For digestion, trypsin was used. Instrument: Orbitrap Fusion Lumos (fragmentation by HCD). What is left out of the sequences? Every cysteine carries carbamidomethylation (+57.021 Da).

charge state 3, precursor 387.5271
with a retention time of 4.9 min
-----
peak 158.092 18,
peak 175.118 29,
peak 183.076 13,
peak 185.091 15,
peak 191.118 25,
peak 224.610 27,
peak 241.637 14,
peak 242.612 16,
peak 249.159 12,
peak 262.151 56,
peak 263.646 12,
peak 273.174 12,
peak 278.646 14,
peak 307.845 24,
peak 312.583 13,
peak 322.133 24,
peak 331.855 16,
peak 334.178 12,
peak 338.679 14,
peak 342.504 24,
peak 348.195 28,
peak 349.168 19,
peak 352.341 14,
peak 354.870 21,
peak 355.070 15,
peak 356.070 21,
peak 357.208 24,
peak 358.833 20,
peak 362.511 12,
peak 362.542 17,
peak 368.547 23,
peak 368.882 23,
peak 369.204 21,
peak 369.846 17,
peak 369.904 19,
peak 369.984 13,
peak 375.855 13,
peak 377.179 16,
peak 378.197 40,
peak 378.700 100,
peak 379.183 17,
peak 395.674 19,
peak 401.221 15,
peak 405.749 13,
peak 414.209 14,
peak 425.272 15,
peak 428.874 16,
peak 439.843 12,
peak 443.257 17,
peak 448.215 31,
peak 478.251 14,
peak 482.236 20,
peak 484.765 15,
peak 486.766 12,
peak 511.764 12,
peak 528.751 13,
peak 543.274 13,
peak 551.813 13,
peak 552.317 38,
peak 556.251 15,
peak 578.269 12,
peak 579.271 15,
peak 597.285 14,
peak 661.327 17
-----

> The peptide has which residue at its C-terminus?
Arginine, i.e. R.

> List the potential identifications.
EAGK[GG]GGVADSR
Posterior probability: 0.99

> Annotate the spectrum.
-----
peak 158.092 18 [y1-NH3],
peak 175.118 29 [y1],
peak 183.076 13 [b2-H2O],
peak 185.091 15 [unassigned],
peak 191.118 25 [unassigned],
peak 224.610 27 [y4++],
peak 241.637 14 [unassigned],
peak 242.612 16 [unassigned],
peak 249.159 12 [unassigned],
peak 262.151 56 [y2],
peak 263.646 12 [unassigned],
peak 273.174 12 [unassigned],
peak 278.646 14 [unassigned],
peak 307.845 24 [unassigned],
peak 312.583 13 [unassigned],
peak 322.133 24 [unassigned],
peak 331.855 16 [unassigned],
peak 334.178 12 [unassigned],
peak 338.679 14 [unassigned],
peak 342.504 24 [unassigned],
peak 348.195 28 [unassigned],
peak 349.168 19 [unassigned],
peak 352.341 14 [unassigned],
peak 354.870 21 [unassigned],
peak 355.070 15 [unassigned],
peak 356.070 21 [unassigned],
peak 357.208 24 [unassigned],
peak 358.833 20 [unassigned],
peak 362.511 12 [unassigned],
peak 362.542 17 [unassigned],
peak 368.547 23 [unassigned],
peak 368.882 23 [unassigned],
peak 369.204 21 [unassigned],
peak 369.846 17 [unassigned],
peak 369.904 19 [unassigned],
peak 369.984 13 [unassigned],
peak 375.855 13 [unassigned],
peak 377.179 16 [y3],
peak 378.197 40 [unassigned],
peak 378.700 100 [unassigned],
peak 379.183 17 [unassigned],
peak 395.674 19 [unassigned],
peak 401.221 15 [unassigned],
peak 405.749 13 [unassigned],
peak 414.209 14 [unassigned],
peak 425.272 15 [unassigned],
peak 428.874 16 [unassigned],
peak 439.843 12 [unassigned],
peak 443.257 17 [unassigned],
peak 448.215 31 [y4],
peak 478.251 14 [unassigned],
peak 482.236 20 [b4-H2O],
peak 484.765 15 [unassigned],
peak 486.766 12 [unassigned],
peak 511.764 12 [unassigned],
peak 528.751 13 [unassigned],
peak 543.274 13 [unassigned],
peak 551.813 13 [unassigned],
peak 552.317 38 [unassigned],
peak 556.251 15 [unassigned],
peak 578.269 12 [unassigned],
peak 579.271 15 [unassigned],
peak 597.285 14 [unassigned],
peak 661.327 17 [y7]
-----

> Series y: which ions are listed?
y1, y2, y3, y4 and y7.

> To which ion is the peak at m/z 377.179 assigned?
mz=377.179; ion=y3; description=the last 3 residues (DSR), charge 1+